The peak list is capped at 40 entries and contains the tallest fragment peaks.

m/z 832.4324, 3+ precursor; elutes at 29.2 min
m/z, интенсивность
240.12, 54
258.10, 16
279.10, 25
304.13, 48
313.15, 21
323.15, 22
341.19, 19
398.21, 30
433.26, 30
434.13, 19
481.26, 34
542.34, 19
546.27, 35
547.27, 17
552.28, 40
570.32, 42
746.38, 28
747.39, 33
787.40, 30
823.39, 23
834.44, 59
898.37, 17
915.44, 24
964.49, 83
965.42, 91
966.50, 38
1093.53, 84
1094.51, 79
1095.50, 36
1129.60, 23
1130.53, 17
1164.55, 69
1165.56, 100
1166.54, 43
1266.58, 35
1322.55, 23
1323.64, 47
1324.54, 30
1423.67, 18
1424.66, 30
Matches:
- AAGEKIPLSQEEITLQGHAFEAR, 60%
Annotation: 787.40 y7, 915.44 y8, 1129.60 y10, 570.32 b6, 898.37 y8-NH3, 552.28 b6-H2O, 542.34 a6, 1130.53 y10 13C

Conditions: The analysed material came from Homo sapiens. Streptavidin-agarose affinity purification of biotinylated proteins from one 15 cm dish; on-bead tryptic digestion; LC-MS/MS on LTQ Orbitrap with 45 or 60 min gradients; MaxQuant analysis. Sample details: strain: HEK293A; material: cells; genotype: co-transfected NTD-RRP1B and CTD-PP1g split TurboID; treatment: biotin labeling; time: 4 h biotin labeling; extract: streptavidin affinity purification, on-bead digestion. The proteins were cleaved with trypsin. MS/MS on LTQ Orbitrap, fragmentation by HCD. Expect fragment mass errors of up to 0.5 m/z.